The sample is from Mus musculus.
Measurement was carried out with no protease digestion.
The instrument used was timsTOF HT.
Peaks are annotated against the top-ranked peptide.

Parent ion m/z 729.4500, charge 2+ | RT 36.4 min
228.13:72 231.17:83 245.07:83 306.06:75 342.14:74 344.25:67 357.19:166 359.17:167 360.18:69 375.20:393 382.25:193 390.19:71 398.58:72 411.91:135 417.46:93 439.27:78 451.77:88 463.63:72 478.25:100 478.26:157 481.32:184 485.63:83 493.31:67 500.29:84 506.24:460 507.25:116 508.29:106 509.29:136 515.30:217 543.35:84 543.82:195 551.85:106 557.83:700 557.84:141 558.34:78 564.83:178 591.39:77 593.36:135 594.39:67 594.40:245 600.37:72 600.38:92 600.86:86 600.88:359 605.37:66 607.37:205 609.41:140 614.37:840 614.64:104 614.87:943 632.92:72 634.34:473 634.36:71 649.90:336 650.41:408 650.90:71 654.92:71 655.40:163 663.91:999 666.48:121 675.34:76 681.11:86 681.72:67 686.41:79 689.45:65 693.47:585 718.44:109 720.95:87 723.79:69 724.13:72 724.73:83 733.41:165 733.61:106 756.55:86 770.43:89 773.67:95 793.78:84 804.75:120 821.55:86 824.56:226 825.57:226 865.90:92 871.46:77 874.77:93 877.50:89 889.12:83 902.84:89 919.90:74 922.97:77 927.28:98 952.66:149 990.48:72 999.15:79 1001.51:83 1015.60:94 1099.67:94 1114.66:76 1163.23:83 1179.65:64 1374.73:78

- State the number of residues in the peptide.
  Residues: 13.

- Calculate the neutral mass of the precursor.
  1456.885 Da. Working: subtract the proton mass 1.00728 from the m/z, then multiply by 2.

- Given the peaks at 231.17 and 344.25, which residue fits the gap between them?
  The two peaks differ by 113.08; this matches leucine or isoleucine (L/I), residue mass 113.08.

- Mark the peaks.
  [(231.17, "y2 +VL"), (344.25, "y3 +L"), (824.56, "y8"), (952.66, "y9 +K"), (228.13, "b2 +[+42.0106]-GK"), (375.20, "b3 +F"), (506.24, "b4 +M"), (634.34, "b5 +K"), (508.29, "b9^2"), (1114.66, "b10 +V"), (557.83, "b10^2"), (614.37, "b11^2 +L"), (663.91, "b12^2 +V"), (607.37, "y11-NH3^2"), (357.19, "b3-H2O"), (605.37, "b11-H2O^2"), (655.40, "b12-NH3^2"), (478.25, "a4"), (382.25, "int. PGKV"), (481.32, "int. PGKVV"), (594.40, "int. PGKVVL"), (614.87, "b11^2 13C"), (825.57, "y8 13C")]

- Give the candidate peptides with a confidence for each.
  [+42.0106]-GKFMKPGKVVLVL (confident, 99%)

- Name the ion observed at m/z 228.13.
  The peak at m/z 228.13 is b2: the first 2 residues (GK), charge 1+.

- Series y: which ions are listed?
  y2, y3, y8 and y9.

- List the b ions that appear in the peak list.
  b2, b3, b4, b5, b9, b10, b11 and b12.